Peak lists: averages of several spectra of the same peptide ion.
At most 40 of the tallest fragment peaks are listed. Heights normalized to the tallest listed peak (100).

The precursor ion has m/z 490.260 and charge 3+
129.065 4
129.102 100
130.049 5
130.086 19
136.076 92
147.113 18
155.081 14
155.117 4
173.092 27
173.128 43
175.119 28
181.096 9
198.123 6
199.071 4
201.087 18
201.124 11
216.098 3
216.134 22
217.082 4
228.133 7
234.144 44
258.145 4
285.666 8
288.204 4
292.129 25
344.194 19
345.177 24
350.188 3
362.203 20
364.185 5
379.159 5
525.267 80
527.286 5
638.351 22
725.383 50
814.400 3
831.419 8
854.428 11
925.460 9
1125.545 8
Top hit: KSKAEAESLYQSK
How sure: almost certain, 99%
Modifications: none | Calculated mass: 1467.7569 Da | Intensity explained: 89% | Protein: Keratin, type II cytoskeletal 1 (KRT1, P04264) | Residues: 364-376 | Organism: Homo sapiens
Interpreted peaks: 129.10: y1-H2O; 136.08: immonium Y; 525.27: y4; 725.38: y6; 234.14: y2; 173.13: internal SL-CO; 173.09: y3-NH3²⁺; 292.13: internal YQ; 345.18: y3-NH3; 638.35: y5; 216.13: b2; 362.20: y3; 344.19: y3-H2O; 130.09: y1-NH3; 147.11: y1; 201.09: internal AE; 201.12: internal SL; 854.43: y7; 925.46: y8; 831.42: b8; 1125.55: y10; 198.12: b2-H2O; 379.16: internal YQS; 527.29: b5-NH3; 364.19: b7-NH3²⁺; 199.07: internal ES-H2O; 217.08: internal ES; 814.40: b8-NH3; 216.10: internal QS

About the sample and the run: The origin of the sample is Homo sapiens. The data were collected using HCD fragmentation.